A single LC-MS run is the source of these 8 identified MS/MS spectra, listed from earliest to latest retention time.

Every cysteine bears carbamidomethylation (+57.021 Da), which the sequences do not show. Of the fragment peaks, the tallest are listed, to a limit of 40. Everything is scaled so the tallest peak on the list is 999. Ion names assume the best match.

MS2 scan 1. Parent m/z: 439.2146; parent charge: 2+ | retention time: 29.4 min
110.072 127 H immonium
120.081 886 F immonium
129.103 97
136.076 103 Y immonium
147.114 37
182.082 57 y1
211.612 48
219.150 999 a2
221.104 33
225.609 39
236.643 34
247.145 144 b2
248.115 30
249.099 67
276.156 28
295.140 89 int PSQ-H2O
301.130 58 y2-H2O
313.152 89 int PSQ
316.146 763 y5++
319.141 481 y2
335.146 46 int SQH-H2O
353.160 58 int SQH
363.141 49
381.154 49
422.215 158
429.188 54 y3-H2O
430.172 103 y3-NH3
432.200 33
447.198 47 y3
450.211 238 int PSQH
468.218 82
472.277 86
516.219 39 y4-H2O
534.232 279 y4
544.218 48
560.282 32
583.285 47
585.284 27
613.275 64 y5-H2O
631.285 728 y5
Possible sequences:
1. FVPSQHY, 99%
Bonds covered: 5 of 6
Neutral mass: 876.415 Da

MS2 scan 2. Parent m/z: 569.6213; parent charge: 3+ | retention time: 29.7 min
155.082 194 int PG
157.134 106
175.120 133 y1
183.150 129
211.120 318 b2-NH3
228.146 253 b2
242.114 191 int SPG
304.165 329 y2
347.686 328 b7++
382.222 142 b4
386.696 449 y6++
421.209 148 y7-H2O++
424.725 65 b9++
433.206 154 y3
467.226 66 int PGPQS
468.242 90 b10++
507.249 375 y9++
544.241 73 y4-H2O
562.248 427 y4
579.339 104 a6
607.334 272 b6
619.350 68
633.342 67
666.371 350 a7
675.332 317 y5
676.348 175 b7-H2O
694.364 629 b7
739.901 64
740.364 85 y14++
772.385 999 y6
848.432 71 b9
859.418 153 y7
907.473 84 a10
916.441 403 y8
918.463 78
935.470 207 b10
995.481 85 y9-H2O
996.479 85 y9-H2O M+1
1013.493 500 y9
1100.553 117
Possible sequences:
1. ARPGPQSPGSPLEEER, 99%
Bonds covered: 12 of 15
Neutral mass: 1705.842 Da

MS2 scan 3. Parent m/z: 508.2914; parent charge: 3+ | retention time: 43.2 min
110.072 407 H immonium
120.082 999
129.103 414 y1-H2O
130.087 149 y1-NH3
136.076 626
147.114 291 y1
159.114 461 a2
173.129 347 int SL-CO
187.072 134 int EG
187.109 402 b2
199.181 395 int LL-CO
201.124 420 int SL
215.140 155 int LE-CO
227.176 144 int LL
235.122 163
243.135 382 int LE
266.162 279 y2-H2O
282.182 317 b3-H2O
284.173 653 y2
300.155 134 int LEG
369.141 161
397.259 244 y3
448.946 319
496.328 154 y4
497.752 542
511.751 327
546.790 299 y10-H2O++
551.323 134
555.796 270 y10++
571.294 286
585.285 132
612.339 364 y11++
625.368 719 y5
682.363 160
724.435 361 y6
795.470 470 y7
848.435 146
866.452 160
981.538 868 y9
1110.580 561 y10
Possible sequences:
1. VSLLEGEAVEVIHK, 90%
Bonds covered: 11 of 13
Neutral mass: 1521.852 Da

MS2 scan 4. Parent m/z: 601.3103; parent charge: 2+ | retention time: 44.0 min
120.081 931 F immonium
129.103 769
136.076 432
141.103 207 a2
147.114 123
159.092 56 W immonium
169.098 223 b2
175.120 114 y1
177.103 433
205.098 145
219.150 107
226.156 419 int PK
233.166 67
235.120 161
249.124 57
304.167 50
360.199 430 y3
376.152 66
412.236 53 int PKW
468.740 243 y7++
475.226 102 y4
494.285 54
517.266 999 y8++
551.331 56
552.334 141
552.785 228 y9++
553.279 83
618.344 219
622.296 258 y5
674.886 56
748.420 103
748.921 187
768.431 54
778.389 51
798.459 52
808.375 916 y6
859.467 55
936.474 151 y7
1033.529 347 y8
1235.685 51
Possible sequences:
1. PAPKWFDGQR, 99%
Bonds covered: 8 of 9
Neutral mass: 1200.606 Da

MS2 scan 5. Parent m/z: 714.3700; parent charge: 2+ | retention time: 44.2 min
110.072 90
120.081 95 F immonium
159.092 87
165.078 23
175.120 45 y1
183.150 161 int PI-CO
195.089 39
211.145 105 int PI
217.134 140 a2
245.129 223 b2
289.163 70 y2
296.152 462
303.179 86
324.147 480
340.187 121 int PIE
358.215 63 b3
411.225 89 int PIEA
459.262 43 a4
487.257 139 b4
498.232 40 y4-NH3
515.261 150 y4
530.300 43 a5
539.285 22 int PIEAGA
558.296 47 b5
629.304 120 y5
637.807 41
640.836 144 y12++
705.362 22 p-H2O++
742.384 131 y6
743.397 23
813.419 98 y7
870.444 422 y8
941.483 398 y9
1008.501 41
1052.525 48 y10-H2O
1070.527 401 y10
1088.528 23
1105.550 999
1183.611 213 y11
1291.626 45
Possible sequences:
1. FPIEAGAINPENR, 99%
Bonds covered: 11 of 12
Neutral mass: 1426.725 Da

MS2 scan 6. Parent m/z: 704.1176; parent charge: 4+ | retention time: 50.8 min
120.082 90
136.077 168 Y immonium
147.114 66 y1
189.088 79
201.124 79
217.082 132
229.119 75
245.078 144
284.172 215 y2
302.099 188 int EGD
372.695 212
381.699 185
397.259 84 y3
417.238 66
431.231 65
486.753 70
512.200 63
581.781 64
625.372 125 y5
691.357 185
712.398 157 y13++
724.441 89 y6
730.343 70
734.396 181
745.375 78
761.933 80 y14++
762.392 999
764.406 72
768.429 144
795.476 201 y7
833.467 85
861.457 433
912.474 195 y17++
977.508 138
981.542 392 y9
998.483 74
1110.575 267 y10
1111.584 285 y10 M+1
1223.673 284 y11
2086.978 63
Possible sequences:
1. (carb)-AIKAYTAVEGDEVSLLEGEAVEVIHK, 90%
Bonds covered: 12 of 25
Neutral mass: 2812.441 Da

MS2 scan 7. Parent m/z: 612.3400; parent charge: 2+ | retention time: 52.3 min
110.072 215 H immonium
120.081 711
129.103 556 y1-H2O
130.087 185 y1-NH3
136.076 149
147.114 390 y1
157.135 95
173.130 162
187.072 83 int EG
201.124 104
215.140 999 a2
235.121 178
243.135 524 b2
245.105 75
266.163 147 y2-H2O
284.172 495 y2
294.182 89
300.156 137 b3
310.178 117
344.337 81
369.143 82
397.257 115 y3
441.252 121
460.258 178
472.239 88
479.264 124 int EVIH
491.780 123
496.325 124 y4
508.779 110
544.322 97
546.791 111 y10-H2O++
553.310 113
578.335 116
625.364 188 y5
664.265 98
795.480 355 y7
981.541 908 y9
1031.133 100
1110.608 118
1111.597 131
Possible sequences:
1. LEGEAVEVIHK, 90%
Bonds covered: 8 of 10
Neutral mass: 1222.665 Da

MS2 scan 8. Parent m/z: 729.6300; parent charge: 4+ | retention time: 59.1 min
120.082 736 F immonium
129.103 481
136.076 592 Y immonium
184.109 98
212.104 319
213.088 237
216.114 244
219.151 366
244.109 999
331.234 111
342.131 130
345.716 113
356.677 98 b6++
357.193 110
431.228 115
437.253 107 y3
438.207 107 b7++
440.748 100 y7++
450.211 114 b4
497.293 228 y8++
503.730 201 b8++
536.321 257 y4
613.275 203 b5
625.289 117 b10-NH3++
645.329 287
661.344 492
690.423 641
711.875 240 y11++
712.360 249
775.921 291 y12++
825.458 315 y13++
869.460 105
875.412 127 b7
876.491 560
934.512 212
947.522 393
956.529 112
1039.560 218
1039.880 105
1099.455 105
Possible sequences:
1. PSQHYVYMFLVKWQDLSEKVVYR, 99%
Bonds covered: 12 of 22
Neutral mass: 2914.491 Da

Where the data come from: Taxon: Homo sapiens. The peptide ions were fragmented by HCD.